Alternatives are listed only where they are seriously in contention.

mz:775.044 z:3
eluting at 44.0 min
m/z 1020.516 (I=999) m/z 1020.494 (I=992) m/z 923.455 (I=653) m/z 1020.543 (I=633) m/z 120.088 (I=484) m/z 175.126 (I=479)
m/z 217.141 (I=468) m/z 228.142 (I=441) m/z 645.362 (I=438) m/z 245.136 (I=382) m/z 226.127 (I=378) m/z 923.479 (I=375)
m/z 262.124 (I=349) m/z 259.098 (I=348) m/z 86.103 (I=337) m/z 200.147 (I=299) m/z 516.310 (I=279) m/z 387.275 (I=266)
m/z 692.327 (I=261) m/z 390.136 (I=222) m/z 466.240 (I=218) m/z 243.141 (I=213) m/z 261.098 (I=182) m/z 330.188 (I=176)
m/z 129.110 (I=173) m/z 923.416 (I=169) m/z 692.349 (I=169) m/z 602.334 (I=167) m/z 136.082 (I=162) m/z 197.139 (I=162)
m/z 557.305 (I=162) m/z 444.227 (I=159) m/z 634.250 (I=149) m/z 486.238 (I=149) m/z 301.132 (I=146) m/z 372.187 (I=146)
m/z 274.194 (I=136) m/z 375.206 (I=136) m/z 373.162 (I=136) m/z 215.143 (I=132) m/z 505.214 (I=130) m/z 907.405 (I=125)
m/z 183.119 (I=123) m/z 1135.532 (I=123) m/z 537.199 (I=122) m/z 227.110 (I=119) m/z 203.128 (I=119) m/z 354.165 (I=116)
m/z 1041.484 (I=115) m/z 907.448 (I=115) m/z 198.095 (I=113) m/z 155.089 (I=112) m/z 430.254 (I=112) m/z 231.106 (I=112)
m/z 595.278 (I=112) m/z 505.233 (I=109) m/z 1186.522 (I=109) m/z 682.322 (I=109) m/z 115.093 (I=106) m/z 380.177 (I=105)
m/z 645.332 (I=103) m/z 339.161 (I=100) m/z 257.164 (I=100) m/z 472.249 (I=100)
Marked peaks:
175.126 → y_1+ +R
274.194 → y_2+ +V
387.275 → y_3+ +L
516.310 → y_4+ +E
645.362 → y_5+ +E
923.455 → y_7+ +FM
1020.516 → y_8+ +P
1135.532 → y_9+ +D
228.142 → b_3+ +AGV
375.206 → b_4+ +F
602.334 → b_6+ +NI
257.164 → y_2-NH3+
380.177 → y_6-NH3++
200.147 → a_3+
390.136 → internal MEE
505.214 → internal PFME
537.199 → internal FMEE
634.250 → internal PFMEE
Leading candidate: AGVFNIEELNTDPFMEELVR
Posterior probability: 99%
Runners-up: none
PTMs: none; Formula: C103H159N25O34S; Calculated monoisotopic mass: 2322.1202 Da; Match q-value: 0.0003

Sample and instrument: Enzyme: trypsin.